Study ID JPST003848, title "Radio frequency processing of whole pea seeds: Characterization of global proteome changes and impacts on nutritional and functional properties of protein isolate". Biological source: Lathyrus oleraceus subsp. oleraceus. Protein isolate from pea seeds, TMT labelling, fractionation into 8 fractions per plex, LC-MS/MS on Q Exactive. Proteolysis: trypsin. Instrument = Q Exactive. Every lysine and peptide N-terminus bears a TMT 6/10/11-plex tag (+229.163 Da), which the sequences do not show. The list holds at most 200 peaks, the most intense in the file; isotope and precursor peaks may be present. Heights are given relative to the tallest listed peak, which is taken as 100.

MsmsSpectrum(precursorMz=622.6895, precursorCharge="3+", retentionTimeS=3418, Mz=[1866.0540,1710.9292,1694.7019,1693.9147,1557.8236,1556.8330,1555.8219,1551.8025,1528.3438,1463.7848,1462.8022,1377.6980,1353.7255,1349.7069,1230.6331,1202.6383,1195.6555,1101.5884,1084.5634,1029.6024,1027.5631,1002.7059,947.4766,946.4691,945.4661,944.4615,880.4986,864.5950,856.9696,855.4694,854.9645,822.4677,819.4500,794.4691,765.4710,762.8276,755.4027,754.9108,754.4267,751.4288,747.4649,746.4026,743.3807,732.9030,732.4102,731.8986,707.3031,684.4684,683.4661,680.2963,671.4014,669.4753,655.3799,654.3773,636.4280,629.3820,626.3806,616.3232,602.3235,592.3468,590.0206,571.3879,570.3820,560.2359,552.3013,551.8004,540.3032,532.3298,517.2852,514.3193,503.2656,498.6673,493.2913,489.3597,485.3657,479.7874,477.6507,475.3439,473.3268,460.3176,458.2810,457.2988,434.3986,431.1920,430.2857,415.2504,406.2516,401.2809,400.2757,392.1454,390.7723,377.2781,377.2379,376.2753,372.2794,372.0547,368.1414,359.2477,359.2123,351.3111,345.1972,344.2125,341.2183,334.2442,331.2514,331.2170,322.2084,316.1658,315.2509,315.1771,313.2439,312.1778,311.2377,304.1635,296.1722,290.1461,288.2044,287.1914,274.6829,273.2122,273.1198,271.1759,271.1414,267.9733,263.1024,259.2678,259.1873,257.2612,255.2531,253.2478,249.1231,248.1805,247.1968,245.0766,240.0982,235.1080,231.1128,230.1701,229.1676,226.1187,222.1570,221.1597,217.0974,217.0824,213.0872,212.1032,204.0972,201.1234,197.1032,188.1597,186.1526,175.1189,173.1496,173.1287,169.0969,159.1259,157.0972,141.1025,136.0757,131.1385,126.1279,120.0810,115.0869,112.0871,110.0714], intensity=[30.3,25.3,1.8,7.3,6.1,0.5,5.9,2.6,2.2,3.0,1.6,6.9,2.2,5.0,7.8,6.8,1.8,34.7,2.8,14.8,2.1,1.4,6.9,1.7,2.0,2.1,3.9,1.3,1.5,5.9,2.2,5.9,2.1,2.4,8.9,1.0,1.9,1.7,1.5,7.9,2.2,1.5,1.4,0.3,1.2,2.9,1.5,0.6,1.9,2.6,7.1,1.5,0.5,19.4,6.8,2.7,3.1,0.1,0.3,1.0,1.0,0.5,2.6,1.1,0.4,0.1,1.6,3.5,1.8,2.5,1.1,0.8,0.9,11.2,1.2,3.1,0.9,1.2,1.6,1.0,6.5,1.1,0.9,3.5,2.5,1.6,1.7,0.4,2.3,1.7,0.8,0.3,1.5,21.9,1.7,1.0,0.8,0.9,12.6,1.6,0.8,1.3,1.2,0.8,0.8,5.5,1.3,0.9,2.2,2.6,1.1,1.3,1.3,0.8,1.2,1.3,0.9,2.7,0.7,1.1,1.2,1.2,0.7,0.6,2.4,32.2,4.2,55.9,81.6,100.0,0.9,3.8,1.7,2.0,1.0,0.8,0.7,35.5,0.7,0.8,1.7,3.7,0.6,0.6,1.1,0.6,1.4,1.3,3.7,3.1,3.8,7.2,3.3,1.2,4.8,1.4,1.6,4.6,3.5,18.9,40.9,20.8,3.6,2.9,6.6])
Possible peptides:
- EVGRPAFDEFLK	99%
Elemental formula: C81[13C]8H138N18[15N]2O23 | Precursor error: +0.7 ppm | Bond coverage: 9 of 11 | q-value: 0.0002 | Protein match: Leucine aminopeptidase (KIW84_066456, A0A9D4WFU1) | Location: 399-410 | Organism: Pisum sativum | Stretches of unproven order: G3-R4, P5-A6
Fragment annotation:
126.1279 → tag reporter
230.1701 → whole tag
1101.5884 → b8
1866.0540 → p
376.2753 → y1
120.0810 → immonium F
654.3773 → b4-NH3
131.1385 → tag reporter
359.2123 → b1
489.3597 → y2
765.4710 → y4
751.4288 → b5-NH3
1230.6331 → b9
671.4014 → b4
1377.6980 → b10
636.4280 → y3
1202.6383 → a9
458.2810 → b2
822.4677 → b6-NH3
331.2170 → a1
1349.7069 → a10
880.4986 → y5
431.1920 → internal PAFD
112.0871 → immonium R-NH3
1084.5634 → b8-NH3
430.2857 → a2
747.4649 → y4-H2O
1027.5631 → y6
1195.6555 → y8
392.1454 → internal FDE
707.3031 → internal PAFDEF
754.4267 → y11 2+
560.2359 → internal PAFDE
359.2477 → y1-NH3
316.1658 → internal PAF
655.3799 → b4-NH3 iso1
377.2781 → y1 iso1